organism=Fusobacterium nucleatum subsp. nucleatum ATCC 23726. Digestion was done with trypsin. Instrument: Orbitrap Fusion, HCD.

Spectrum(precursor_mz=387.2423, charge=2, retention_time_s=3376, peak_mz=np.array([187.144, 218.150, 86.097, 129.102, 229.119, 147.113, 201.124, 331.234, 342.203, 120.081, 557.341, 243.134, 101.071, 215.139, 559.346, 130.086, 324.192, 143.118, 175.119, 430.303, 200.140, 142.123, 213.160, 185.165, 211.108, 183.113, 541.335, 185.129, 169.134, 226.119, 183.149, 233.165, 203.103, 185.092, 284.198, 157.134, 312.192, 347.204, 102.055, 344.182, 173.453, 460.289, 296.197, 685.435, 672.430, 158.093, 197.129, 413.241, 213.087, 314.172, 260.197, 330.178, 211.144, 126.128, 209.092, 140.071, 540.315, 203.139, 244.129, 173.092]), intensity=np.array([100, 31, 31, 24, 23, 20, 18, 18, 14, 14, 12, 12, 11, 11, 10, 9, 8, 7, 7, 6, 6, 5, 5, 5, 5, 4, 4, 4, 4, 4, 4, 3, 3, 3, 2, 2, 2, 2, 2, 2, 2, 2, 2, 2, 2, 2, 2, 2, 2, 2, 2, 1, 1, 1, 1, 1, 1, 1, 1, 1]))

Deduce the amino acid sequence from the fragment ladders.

Precursor m/z 387.2423 at 2+ works out to 772.470 Da neutral mass.

In the y series, reading runs from the C-terminus and begins at water plus a proton (19.018):
y1 147.113: +128.095 = K
y2 218.150: +71.037 = A
y3 331.234: +113.084 = L/I
y4 430.303: +99.069 = V
y5 559.346: +129.043 = E
y6 672.430: +113.084 = L/I
Remaining mass between the last y ion and MH+: 101.05 = T

The b series is read from the N-terminus and starts from a proton (1.007):
b2 215.139: +214.132 = perhaps L/I + T (order unknown)
b3 344.182: +129.043 = E

This spectrum was matched to TLEVLAK, which has a computed mass of 772.469 Da. These steps cannot tell L from I.

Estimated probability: 0.99
Peak assignments: immonium L/I at 86.097, immonium E at 102.055, y1-H2O+ at 129.102, y1-NH3+ at 130.086, y1+ at 147.113, int(LA-CO) at 157.134, int(LA) at 185.129, int(VL-CO) at 185.165, a2+ at 187.144, b2-H2O+ at 197.129, y2-H2O+ at 200.140, y2-NH3+ at 201.124, int(EV-H2O) at 211.108, int(VL) at 213.160, b2+ at 215.139, y2+ at 218.150, int(EV) at 229.119, int(LE) at 243.134, int(VLA) at 284.198, int(LEV-H2O) at 324.192, y3+ at 331.234, int(LEV) at 342.203, b3+ at 344.182, int(EVLA) at 413.241, y4+ at 430.303, y5-H2O+ at 541.335, y5+ at 559.346, y6+ at 672.430